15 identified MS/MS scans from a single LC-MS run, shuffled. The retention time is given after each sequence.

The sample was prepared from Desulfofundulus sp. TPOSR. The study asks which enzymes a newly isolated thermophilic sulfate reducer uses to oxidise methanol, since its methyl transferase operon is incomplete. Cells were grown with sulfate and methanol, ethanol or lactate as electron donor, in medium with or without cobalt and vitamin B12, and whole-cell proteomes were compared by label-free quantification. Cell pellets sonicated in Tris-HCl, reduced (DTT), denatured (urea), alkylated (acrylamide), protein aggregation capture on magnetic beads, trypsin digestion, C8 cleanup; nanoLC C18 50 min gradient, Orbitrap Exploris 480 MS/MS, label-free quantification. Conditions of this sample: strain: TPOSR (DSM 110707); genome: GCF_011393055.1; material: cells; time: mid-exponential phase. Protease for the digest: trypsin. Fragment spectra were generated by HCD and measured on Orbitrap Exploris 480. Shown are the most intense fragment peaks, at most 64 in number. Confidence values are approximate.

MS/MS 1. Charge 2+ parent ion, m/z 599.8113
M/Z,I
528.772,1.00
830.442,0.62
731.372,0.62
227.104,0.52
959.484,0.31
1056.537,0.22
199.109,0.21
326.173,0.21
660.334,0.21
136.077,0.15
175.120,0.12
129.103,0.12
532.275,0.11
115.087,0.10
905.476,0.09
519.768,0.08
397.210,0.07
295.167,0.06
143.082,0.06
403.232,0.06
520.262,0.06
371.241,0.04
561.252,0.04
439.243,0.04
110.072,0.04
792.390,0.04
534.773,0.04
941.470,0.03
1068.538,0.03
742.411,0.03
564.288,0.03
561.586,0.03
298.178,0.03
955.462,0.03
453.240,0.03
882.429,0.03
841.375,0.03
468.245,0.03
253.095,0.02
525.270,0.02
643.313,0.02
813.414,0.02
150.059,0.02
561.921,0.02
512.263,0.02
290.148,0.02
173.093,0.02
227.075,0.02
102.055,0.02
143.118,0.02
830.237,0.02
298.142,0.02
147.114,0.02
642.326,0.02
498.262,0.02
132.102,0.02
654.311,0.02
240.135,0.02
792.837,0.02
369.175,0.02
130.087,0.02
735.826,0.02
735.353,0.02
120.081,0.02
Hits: {"AAPEVAQELDR": "99%"}
Labelled peaks: y1 175.120, y2 290.148, y3 403.232, y4 532.275, y5 660.334, y6 731.372, y7 830.442, y8 959.484, y9 1056.537, y9^2 528.772, y10^2 564.288, b2 143.082, b3 240.135, b4 369.175, b5 468.245, y5-H2O 642.326, y5-NH3 643.313, y7-NH3 813.414, y8-H2O 941.470, y9-H2O^2 519.768, y9-NH3^2 520.262, a2 115.087, internal-PE-CO 199.109, internal-PE 227.104, internal-APE 298.142, internal-PEV 326.173, internal-APEV 397.210, internal-PEVAQ 525.270, internal-PEVAQE 654.311, imm(E) 102.055
Elution time: 19.1 minutes

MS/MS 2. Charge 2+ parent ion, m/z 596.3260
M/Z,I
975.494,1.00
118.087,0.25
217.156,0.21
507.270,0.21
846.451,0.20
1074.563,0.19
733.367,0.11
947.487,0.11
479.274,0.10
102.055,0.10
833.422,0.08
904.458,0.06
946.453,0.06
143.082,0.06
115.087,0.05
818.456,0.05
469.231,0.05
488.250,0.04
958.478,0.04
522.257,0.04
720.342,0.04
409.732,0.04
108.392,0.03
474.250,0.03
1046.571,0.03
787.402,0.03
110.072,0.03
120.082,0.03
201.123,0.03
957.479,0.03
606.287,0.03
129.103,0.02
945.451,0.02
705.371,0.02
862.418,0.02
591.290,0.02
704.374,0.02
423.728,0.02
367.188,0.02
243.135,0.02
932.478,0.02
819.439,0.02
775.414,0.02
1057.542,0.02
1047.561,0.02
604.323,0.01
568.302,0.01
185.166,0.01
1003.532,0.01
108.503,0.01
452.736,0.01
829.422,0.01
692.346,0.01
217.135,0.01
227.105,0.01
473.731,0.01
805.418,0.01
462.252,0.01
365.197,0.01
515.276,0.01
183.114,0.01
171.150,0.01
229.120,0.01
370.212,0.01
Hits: {"AALNHPELEVV": "99%"}
Labelled peaks: y1 118.087, y2 217.156, b2 143.082, b4 370.212, b5 507.270, b6 604.323, b7 733.367, b7^2 367.188, b8 846.451, b8^2 423.728, b9 975.494, b9^2 488.250, b10 1074.563, b8-NH3 829.422, b9-H2O 957.479, b10-NH3 1057.542, a2 115.087, a5 479.274, a7 705.371, a8 818.456, a10 1046.571, internal-EV-CO 201.123, internal-PE 227.105, internal-EV 229.120, internal-EL 243.135, internal-LNH 365.197, internal-LNHP 462.252, internal-PELE 469.231, internal-PELEV 568.302, imm(E) 102.055, imm(H) 110.072
Elution time: 26.2 minutes

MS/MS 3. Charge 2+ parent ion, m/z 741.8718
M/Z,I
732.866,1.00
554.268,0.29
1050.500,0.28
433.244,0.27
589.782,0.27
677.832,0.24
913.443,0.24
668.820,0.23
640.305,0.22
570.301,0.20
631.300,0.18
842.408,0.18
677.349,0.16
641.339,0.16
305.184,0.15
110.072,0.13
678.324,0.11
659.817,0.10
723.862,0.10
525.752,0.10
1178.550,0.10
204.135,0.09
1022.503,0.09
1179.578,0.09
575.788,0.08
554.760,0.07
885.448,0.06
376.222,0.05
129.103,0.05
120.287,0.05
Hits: {"EREGAEAVAHGATGK": "99%"}
Labelled peaks: y2 204.135, y3 305.184, y4 376.222, y5 433.244, y6 570.301, y7 641.339, y14^2 677.349, b8 842.408, b9 913.443, b10 1050.500, b10^2 525.752, b11^2 554.268, b12 1178.550, b12^2 589.782, b13^2 640.305, b14^2 668.820, y1-H2O 129.103, y13-H2O 1179.578, b13-H2O^2 631.300, b14-H2O^2 659.817, a9 885.448, a10 1022.503, precursor-H2O^2 732.866, imm(H) 110.072
Elution time: 7.5 minutes

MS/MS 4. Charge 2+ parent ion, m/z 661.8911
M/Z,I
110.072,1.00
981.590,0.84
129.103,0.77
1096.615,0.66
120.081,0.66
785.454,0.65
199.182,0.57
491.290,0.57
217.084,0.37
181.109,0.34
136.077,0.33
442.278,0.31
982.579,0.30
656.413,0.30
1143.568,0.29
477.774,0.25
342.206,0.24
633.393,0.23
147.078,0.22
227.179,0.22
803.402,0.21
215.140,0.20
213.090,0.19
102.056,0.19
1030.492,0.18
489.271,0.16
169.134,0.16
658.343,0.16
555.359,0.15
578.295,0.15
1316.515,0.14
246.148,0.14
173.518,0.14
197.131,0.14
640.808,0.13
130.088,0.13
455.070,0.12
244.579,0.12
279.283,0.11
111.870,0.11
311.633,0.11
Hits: {"LIDPVETLPGIR": "99%"}
Labelled peaks: y4 442.278, y5 555.359, y6 656.413, y7 785.454, y9 981.590, y9^2 491.290, y10 1096.615, b2 227.179, b3 342.206, a2 199.182, imm(E) 102.056
Elution time: 33.7 minutes

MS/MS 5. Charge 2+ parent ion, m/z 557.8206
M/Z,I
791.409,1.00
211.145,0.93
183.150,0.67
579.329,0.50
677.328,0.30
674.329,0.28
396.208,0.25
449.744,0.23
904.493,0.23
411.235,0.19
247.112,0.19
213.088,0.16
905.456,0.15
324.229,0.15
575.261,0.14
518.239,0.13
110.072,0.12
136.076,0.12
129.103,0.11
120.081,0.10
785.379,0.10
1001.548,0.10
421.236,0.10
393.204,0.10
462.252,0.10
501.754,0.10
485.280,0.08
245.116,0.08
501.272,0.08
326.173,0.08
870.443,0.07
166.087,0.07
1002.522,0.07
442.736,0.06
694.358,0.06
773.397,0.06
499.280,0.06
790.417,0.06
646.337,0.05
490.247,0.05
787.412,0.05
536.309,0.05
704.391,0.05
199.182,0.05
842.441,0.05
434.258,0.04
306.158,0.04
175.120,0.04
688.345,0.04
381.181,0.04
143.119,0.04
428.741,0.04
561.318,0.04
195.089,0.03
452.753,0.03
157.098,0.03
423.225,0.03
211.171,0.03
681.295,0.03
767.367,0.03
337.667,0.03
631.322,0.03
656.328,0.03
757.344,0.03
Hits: {"LPLPDPAHGVV": "99%"}
Labelled peaks: y4 411.235, y6 579.329, y7 694.358, y8 791.409, y8^2 396.208, y9 904.493, y9^2 452.753, y10 1001.548, y10^2 501.272, b2 211.145, b3 324.229, b5 536.309, b8^2 421.236, b9^2 449.744, b10^2 499.280, y8-H2O 773.397, a2 183.150, internal-GV-CO 129.103, internal-GV 157.098, internal-HG 195.089, internal-PD 213.088, internal-PAH 306.158, internal-LPD 326.173, internal-PDPA 381.181, internal-PLPD 423.225, internal-PDPAH 518.239, internal-PDPAHG 575.261, imm(H) 110.072
Elution time: 29.9 minutes

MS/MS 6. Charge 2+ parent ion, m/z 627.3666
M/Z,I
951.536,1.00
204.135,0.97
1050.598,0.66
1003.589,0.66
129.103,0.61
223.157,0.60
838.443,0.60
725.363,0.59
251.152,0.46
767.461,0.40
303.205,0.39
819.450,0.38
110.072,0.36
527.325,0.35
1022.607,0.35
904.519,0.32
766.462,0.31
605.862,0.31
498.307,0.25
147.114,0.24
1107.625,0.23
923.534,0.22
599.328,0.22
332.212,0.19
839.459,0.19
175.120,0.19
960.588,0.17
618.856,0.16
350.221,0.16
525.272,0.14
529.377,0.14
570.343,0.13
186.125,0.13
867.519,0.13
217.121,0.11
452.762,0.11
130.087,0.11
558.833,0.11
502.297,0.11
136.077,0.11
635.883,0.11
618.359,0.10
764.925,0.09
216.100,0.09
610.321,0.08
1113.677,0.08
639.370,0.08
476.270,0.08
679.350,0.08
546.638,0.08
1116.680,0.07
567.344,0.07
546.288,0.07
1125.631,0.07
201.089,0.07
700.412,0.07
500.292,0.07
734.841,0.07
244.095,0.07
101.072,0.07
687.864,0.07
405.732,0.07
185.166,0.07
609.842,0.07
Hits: {"AEVRPGDILVGK": "99%"}
Labelled peaks: y1 147.114, y2 204.135, y3 303.205, y5 529.377, y10^2 527.325, b2 201.089, b7 725.363, b8 838.443, b9 951.536, b9^2 476.270, b10 1050.598, b11 1107.625, y1-H2O 129.103, y1-NH3 130.087, y2-H2O 186.125, a9 923.534, a10 1022.607, precursor-H2O^2 618.359, precursor-NH3^2 618.856
Elution time: 20.0 minutes

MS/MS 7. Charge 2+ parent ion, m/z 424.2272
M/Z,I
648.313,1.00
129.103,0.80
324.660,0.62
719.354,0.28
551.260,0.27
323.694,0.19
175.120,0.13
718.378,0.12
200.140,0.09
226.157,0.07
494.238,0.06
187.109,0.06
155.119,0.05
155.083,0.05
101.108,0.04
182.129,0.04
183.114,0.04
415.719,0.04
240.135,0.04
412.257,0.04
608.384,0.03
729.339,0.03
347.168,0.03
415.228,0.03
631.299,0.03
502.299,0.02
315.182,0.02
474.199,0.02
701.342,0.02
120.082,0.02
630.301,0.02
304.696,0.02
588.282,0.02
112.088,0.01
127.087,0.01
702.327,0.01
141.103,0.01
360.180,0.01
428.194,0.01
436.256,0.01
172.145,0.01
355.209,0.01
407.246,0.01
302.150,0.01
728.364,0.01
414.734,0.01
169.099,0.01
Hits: {"KAPGFGDR": "99%"}
Labelled peaks: y1 175.120, y3 347.168, y4 494.238, y5 551.260, y6 648.313, y6^2 324.660, y7 719.354, y7^2 360.180, b2 200.140, y6-H2O 630.301, y7-H2O 701.342, y7-NH3 702.327, b2-H2O 182.129, b2-NH3 183.114, b4-NH3^2 169.099, a1 101.108, a2 172.145, internal-PG-CO 127.087, internal-PG 155.083, internal-PGF 302.150, internal-PGFGD 474.199, imm(R-NH3) 112.088, imm(F) 120.082
Elution time: 8.3 minutes

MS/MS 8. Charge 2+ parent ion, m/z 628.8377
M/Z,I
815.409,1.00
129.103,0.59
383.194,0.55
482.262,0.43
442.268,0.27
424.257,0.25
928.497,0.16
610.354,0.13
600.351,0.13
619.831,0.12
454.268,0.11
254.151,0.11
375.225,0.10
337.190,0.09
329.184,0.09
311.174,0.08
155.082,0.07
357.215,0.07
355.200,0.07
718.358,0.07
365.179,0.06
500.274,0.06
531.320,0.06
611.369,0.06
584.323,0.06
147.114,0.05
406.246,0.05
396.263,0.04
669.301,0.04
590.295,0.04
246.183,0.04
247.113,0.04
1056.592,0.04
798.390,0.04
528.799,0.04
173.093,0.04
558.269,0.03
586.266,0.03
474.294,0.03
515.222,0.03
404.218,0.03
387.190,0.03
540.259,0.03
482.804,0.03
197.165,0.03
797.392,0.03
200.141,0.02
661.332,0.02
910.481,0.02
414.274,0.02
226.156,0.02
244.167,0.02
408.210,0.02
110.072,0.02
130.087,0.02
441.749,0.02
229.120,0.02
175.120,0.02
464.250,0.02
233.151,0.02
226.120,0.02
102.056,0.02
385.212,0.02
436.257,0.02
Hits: {"EAKLPGAWQEK": "99%"}
Labelled peaks: y1 147.114, y3 404.218, y4 590.295, y5 661.332, y6 718.358, y7 815.409, y7^2 408.210, y8 928.497, y9 1056.592, y9^2 528.799, b3 329.184, b4 442.268, y1-H2O 129.103, y1-NH3 130.087, y3-NH3 387.190, y7-H2O 797.392, y7-NH3 798.390, y8-H2O 910.481, b3-H2O 311.174, b4-H2O 424.257, b9-H2O^2 482.262, a1 102.056, a2 173.093, a4 414.274, precursor-H2O^2 619.831, internal-PG 155.082, internal-AK 200.141, internal-PGA 226.120, internal-KLPG 396.263, internal-PGAWQ 540.259, internal-PGAWQE 669.301
Elution time: 17.0 minutes

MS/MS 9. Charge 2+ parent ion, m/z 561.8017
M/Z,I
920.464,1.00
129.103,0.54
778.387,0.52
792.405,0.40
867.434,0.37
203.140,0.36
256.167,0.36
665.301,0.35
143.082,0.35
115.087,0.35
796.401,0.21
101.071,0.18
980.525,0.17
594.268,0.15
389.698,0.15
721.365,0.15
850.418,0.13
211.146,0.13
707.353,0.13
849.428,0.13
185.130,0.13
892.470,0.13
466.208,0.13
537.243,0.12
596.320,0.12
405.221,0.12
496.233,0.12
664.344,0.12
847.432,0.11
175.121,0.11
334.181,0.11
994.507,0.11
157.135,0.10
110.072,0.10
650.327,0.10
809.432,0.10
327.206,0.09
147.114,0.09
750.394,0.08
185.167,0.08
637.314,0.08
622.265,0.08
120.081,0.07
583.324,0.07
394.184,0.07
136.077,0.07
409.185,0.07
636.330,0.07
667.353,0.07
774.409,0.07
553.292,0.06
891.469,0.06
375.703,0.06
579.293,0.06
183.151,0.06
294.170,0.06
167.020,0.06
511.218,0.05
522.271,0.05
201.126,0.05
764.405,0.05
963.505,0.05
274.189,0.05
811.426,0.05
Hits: {"AALAAEHGAQLA": "99%"}
Labelled peaks: y2 203.140, y6 596.320, y8 796.401, y9 867.434, y10 980.525, b2 143.082, b3 256.167, b4 327.206, b7 664.344, b8 721.365, b9 792.405, b10 920.464, y2-H2O 185.130, y6-NH3 579.293, y7-H2O 707.353, y8-H2O 778.387, y8-H2O^2 389.698, y9-H2O 849.428, y9-NH3 850.418, y10-NH3 963.505, a2 115.087, a9 764.405, a10 892.470, precursor-NH3^2 553.292, internal-HGAQ 394.184, internal-AAEH 409.185, imm(Q) 101.071, imm(H) 110.072
Elution time: 15.3 minutes

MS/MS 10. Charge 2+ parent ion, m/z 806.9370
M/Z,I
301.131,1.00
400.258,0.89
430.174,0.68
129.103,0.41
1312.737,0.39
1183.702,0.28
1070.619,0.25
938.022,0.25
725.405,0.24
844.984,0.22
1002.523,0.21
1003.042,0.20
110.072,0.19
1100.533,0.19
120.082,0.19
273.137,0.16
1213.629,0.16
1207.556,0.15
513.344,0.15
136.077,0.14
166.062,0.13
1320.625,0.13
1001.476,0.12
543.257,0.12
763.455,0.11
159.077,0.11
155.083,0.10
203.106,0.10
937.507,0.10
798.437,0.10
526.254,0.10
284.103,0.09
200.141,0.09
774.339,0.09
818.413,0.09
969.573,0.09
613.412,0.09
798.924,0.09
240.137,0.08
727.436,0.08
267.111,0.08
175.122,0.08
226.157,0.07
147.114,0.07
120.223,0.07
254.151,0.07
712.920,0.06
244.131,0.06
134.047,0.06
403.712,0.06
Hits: {"YHELTELDVLPGVK": "99%"}
Labelled peaks: y1 147.114, y4 400.258, y5 513.344, y7 727.436, y9 969.573, y10 1070.619, y11 1183.702, y12 1312.737, y13^2 725.405, b2 301.131, b3 430.174, b4 543.257, b8 1001.476, b9 1100.533, b10 1213.629, y1-H2O 129.103, a2 273.137, precursor-NH3^2 798.437, internal-PG 155.083, internal-PGV 254.151, internal-HE 267.111, imm(H) 110.072, imm(Y) 136.077
Elution time: 30.6 minutes

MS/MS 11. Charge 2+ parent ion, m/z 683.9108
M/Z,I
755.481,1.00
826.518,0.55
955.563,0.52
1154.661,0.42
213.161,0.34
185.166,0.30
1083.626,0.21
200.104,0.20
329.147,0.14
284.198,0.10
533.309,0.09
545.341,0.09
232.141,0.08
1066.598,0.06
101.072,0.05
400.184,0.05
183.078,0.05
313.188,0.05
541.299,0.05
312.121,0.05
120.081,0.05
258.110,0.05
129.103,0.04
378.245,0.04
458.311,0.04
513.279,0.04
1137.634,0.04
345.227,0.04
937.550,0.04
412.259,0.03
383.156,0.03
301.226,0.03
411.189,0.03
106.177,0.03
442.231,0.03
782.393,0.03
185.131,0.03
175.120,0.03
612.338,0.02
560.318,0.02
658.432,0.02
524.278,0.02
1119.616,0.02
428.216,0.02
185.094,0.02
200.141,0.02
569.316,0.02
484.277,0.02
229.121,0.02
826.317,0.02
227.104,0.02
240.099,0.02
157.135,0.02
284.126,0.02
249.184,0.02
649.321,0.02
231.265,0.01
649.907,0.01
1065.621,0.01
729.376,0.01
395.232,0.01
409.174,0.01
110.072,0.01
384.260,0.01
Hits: {"VLAQEAPLSLIGR": "99%"}
Labelled peaks: y1 175.120, y2 232.141, y3 345.227, y4 458.311, y5 545.341, y6 658.432, y7 755.481, y7^2 378.245, y8 826.518, y9 955.563, y10 1083.626, y11 1154.661, b2 213.161, b3 284.198, b4 412.259, b5 541.299, b6 612.338, y9-H2O 937.550, y10-H2O 1065.621, y10-NH3 1066.598, y10-H2O^2 533.309, y11-NH3 1137.634, y11-NH3^2 569.316, b4-NH3 395.232, b5-NH3 524.278, a2 185.166, a4 384.260, internal-LA-CO 157.135, internal-LA 185.131, internal-AQ 200.104, internal-QE-H2O 240.099, internal-QE 258.110, internal-LAQ 313.188, internal-AQE 329.147, internal-AQEA 400.184, internal-LAQE 442.231, imm(Q) 101.072
Elution time: 33.0 minutes

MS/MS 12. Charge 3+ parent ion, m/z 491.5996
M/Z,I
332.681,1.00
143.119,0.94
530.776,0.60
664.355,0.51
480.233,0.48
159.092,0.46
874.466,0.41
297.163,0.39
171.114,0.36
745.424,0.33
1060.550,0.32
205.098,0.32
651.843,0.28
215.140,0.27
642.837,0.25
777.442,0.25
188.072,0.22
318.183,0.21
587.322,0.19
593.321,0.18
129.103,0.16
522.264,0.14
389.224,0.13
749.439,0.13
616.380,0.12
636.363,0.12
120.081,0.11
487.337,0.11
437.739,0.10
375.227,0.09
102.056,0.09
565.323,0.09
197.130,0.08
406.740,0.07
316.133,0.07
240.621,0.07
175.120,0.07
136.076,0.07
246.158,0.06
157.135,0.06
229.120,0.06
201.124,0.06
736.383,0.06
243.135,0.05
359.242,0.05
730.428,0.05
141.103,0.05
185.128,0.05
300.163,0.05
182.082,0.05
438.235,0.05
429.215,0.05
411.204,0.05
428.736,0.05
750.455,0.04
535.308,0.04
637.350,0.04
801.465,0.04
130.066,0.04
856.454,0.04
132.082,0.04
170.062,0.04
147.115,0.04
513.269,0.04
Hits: {"AVEIWEEEKIAR": "99%"}
Labelled peaks: y1 175.120, y2 246.158, y3 359.242, y4 487.337, y5 616.380, y6 745.424, y7 874.466, y7^2 437.739, y8 1060.550, y8^2 530.776, y9^2 587.322, y10^2 651.843, b2 171.114, y7-H2O 856.454, y7-H2O^2 428.736, y8-NH3^2 522.264, y10-H2O^2 642.837, a2 143.119, internal-IA-CO 157.135, internal-IA 185.128, internal-VE-CO 201.124, internal-EI-CO 215.140, internal-VE 229.120, internal-EI 243.135, internal-WE 316.133, internal-EIW-H2O 411.204, internal-EIW 429.215, imm(E) 102.056, imm(W) 159.092
Elution time: 24.7 minutes

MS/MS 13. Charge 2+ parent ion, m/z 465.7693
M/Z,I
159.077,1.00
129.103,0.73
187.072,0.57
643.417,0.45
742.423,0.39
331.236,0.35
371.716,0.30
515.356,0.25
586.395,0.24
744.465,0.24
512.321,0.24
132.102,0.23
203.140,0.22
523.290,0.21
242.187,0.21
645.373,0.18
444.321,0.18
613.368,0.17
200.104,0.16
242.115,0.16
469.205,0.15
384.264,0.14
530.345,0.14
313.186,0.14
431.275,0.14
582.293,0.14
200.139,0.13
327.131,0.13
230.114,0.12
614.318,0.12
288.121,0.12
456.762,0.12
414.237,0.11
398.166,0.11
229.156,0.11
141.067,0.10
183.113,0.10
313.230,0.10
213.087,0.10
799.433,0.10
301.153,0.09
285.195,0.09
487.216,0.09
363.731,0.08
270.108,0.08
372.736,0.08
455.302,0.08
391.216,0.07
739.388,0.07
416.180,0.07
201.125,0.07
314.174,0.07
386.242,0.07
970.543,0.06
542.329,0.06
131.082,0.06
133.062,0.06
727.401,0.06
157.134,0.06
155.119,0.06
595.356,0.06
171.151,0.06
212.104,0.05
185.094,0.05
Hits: {"DATGAALKAI": "99%"}
Labelled peaks: y1 132.102, y2 203.140, y3 331.236, y4 444.321, y5 515.356, y6 586.395, y7 643.417, y8 744.465, y8^2 372.736, b2 187.072, b3 288.121, b5 416.180, b6 487.216, b9 799.433, y8-H2O^2 363.731, b3-H2O 270.108, b4-H2O 327.131, b5-H2O 398.166, b6-H2O 469.205, b7-H2O 582.293, b9-H2O^2 391.216, a2 159.077, precursor-H2O^2 456.762, internal-GAA 200.104, internal-KA 200.139, internal-ATG-H2O 212.104, internal-ATG 230.114, internal-LK 242.187, internal-ATGA 301.153, internal-GAAL 313.186, internal-AALK 384.264
Elution time: 23.7 minutes

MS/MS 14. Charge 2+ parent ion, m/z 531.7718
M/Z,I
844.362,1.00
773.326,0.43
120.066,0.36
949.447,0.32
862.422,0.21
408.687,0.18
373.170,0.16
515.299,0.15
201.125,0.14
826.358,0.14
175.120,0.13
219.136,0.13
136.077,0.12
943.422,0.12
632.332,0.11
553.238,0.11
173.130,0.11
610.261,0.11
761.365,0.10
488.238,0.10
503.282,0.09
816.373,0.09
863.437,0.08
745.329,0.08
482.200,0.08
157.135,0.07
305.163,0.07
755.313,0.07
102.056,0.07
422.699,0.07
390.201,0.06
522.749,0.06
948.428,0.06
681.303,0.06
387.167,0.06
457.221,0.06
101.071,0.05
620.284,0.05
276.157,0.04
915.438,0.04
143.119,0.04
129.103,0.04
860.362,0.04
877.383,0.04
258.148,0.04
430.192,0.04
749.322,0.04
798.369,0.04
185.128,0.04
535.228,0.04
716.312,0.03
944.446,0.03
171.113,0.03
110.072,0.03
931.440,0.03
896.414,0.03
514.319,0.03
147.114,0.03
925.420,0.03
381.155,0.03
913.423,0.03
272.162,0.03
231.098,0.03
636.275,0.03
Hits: {"ISTEEINEK": "99%"}
Labelled peaks: y1 147.114, y2 276.157, y3 390.201, y4 503.282, y5 632.332, y6 761.365, y7 862.422, y8 949.447, b2 201.125, y1-H2O 129.103, y2-H2O 258.148, y3-NH3 373.170, y8-H2O 931.440, a2 173.130, imm(E) 102.056
Elution time: 12.1 minutes

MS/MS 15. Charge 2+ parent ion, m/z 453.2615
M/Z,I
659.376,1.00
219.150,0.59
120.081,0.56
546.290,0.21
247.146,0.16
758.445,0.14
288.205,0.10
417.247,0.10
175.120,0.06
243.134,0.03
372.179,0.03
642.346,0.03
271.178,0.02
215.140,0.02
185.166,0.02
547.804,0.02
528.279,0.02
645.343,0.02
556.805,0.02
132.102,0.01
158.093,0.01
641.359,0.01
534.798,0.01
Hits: {"FVLEELR": "99%"}
Labelled peaks: y1 175.120, y2 288.205, y3 417.247, y4 546.290, y5 659.376, y6 758.445, b2 247.146, y1-NH3 158.093, y2-NH3 271.178, y4-H2O 528.279, y5-H2O 641.359, y5-NH3 642.346, a2 219.150, internal-LE-CO 215.140, internal-LE 243.134, internal-LEE 372.179, imm(F) 120.081
Elution time: 29.1 minutes